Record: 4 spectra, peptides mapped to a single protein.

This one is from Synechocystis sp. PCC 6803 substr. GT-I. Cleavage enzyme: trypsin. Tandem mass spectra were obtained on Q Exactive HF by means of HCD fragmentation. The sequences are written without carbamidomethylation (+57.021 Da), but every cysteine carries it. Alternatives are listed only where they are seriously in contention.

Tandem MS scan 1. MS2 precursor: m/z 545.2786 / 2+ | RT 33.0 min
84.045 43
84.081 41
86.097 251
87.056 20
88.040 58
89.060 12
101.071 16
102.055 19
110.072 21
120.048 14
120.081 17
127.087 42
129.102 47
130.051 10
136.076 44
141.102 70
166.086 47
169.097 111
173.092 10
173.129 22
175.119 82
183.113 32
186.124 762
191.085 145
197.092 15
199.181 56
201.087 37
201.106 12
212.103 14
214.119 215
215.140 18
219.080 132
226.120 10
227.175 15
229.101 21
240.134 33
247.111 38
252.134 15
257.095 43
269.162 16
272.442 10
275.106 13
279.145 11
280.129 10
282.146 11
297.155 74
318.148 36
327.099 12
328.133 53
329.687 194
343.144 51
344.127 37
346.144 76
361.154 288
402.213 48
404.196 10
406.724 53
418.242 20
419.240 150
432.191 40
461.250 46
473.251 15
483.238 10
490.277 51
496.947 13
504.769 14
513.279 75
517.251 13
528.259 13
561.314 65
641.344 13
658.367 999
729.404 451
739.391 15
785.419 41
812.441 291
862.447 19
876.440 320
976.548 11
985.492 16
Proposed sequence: NVM[Oxidation]APAAPFR
Confidence: 0.99
Peak assignments: y1 175.119 | y3 419.240 | y4 490.277 | y5 561.314 | y6 658.367 | y6^2 329.687 | y7 729.404 | y8 876.440 | b2 214.119 | b3 361.154 | b4 432.191 | y3-NH3 402.213 | y4-NH3 473.251 | y6-NH3 641.344 | y8-CH4SO 812.441 | b2-NH3 197.092 | b3-CH4SO 297.155 | b3-H2O 343.144 | b3-NH3 344.127 | a1 87.056 | a2 186.124 | a4 404.196 | prec-CH4SO^2 513.279 | int AP-CO 141.102 | int AP 169.097 | int M[Oxidation]A-CO 191.085 | int M[Oxidation]A 219.080 | int APA 240.134 | int VM[Oxidation] 247.111 | int VM[Oxidation]A 318.148 | imm F 120.081

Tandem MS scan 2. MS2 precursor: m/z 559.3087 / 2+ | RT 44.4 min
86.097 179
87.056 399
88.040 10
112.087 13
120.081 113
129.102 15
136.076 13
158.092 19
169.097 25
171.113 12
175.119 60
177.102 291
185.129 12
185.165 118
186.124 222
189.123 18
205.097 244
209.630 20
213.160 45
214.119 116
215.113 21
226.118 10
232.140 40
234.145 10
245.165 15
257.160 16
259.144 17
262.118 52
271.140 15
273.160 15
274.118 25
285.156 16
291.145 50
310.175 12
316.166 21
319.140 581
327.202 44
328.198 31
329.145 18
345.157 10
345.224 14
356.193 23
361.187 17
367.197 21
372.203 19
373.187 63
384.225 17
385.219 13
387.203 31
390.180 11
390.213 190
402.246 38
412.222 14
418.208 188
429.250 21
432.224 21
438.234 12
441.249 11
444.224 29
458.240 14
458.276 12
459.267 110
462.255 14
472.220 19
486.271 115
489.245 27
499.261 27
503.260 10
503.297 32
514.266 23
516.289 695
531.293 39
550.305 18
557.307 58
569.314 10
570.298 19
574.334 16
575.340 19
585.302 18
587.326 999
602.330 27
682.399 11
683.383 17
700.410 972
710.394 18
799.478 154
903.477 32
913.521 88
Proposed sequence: GFNVLAGGGLGR
Confidence: 0.99
Peak assignments: y1 175.119 | y2 232.140 | y3 345.224 | y4 402.246 | y5 459.267 | y6 516.289 | y7 587.326 | y8 700.410 | y9 799.478 | y10 913.521 | b2 205.097 | b3 319.140 | b4 418.208 | b5 531.293 | b6 602.330 | y1-NH3 158.092 | y2-NH3 215.113 | y3-NH3 328.198 | y4-NH3 385.219 | y6-NH3 499.261 | y7-NH3 570.298 | y8-NH3 683.383 | b5-NH3 514.266 | b6-NH3 585.302 | a2 177.102 | a3 291.145 | a4 390.213 | a5 503.297 | a6 574.334 | prec-H2O^2 550.305 | int GL 171.113 | int LA 185.129 | int VL-CO 185.165 | int NV-CO 186.124 | int VL 213.160 | int NV 214.119 | int FN 262.118 | int GGGL 285.156 | int NVL 327.202 | int FNV 361.187 | imm L/I 86.097 | imm N 87.056 | imm R-NH3 112.087 | imm F 120.081

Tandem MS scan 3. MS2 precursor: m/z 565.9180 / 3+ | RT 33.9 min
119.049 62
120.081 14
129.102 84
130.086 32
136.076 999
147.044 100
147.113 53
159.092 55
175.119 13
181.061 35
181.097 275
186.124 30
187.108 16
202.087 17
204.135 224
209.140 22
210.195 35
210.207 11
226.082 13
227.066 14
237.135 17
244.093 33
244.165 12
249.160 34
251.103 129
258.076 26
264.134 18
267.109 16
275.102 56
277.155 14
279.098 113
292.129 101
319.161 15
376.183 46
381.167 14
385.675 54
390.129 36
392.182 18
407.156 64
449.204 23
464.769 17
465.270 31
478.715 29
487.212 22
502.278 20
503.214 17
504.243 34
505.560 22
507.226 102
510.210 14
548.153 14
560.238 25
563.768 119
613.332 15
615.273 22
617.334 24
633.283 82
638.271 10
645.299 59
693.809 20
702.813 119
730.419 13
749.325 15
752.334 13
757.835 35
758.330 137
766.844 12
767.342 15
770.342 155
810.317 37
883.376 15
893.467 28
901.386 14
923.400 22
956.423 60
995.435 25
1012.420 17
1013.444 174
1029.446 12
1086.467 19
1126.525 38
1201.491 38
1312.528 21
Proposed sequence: YQDYLGWHEQGDGK
Confidence: 0.99
Peak assignments: y1 147.113 | y2 204.135 | y3 319.161 | y4 376.183 | y5 504.243 | y6 633.283 | y7 770.342 | y7^2 385.675 | y8 956.423 | y8^2 478.715 | y9 1013.444 | y9^2 507.226 | y10 1126.525 | y10^2 563.768 | y11^2 645.299 | y12^2 702.813 | y13^2 766.844 | b2 292.129 | b3 407.156 | y1-H2O 129.102 | y1-NH3 130.086 | y2-H2O 186.124 | y2-NH3 187.108 | y5-NH3 487.212 | y6-H2O 615.273 | y7-H2O 752.334 | y9-H2O 995.435 | y12-H2O^2 693.809 | y13-H2O^2 757.835 | y13-NH3^2 758.330 | b2-NH3 275.102 | b3-NH3 390.129 | a2 264.134 | prec-NH3^3 560.238 | int QD 244.093 | int YL-CO 249.160 | int DY-CO 251.103 | int HE 267.109 | int YL 277.155 | int DY 279.098 | int GWH 381.167 | int DYL 392.182 | int DYLG 449.204 | int GWHE 510.210 | imm Y 136.076 | imm W 159.092 | y13^2 M+1 767.342

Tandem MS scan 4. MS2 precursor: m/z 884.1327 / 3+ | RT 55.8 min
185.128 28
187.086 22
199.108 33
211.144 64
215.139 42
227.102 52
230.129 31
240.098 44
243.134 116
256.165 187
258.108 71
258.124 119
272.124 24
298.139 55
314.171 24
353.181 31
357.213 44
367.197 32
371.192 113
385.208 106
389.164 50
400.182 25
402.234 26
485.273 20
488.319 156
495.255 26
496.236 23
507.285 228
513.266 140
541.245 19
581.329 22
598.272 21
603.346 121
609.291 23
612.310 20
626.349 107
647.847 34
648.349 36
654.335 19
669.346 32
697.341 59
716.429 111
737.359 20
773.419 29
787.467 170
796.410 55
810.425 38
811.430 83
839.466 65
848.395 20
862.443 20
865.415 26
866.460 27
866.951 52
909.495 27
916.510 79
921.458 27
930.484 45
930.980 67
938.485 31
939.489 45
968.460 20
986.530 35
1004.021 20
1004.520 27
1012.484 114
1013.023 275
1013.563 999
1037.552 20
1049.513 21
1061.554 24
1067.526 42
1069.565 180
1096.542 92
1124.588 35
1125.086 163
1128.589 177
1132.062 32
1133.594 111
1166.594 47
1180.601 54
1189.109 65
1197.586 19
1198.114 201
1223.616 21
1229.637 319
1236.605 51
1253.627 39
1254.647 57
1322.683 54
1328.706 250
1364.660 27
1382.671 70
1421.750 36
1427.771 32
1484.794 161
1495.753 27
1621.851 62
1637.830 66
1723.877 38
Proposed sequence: AAIEQIFQQHGVVTDPEAIDTLVR
Confidence: 0.99
Peak assignments: y4 488.319 | y5 603.346 | y6 716.429 | y7 787.467 | y8 916.510 | y9 1013.563 | y9^2 507.285 | y10 1128.589 | y11 1229.637 | y12 1328.706 | y13 1427.771 | y14 1484.794 | y15 1621.851 | y15^2 811.430 | y17^2 939.489 | y18^2 1013.023 | y19^2 1069.565 | y20^2 1133.594 | y21^2 1198.114 | y22^2 1254.647 | b3 256.165 | b4 385.208 | b5 513.266 | b6 626.349 | b7 773.419 | b10 1166.594 | b11 1223.616 | b11^2 612.310 | b12 1322.683 | b13 1421.750 | b15 1637.830 | b22^2 1189.109 | y16-H2O^2 866.460 | y16-NH3^2 866.951 | y17-H2O^2 930.484 | y17-NH3^2 930.980 | y18-H2O^2 1004.021 | y20-H2O^2 1124.588 | y20-NH3^2 1125.086 | b4-H2O 367.197 | b5-H2O 495.255 | b5-NH3 496.236 | b22-NH3^2 1180.601 | a4 357.213 | a5 485.273 | int AI 185.128 | int PE-CO 199.108 | int TL 215.139 | int PE 227.102 | int EQ-H2O 240.098 | int IE 243.134 | int EQ 258.108 | int PEA 298.139 | int AIE 314.171 | int IEQ-H2O 353.181 | int IEQ 371.192 | y18-H2O^2 M+1 1004.520
Another precursor seems to contribute: AWMAPQDQPHENFIFPEEVLPR/3 at m/z 884.43, with b2 258.124 | b3 389.164 | y7 839.466 | y8 986.530 | y14 1723.877

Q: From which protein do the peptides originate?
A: Sulfite reductase [ferredoxin] (sir, P72854).

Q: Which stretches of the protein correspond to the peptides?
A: NVMAPAAPFR (145-154), GFNVLAGGGLGR (262-273), YQDYLGWHEQGDGK (356-369), AAIEQIFQQHGVVTDPEAIDTLVR (423-446).

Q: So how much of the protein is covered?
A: That is 60 of 635 residues, so 9%.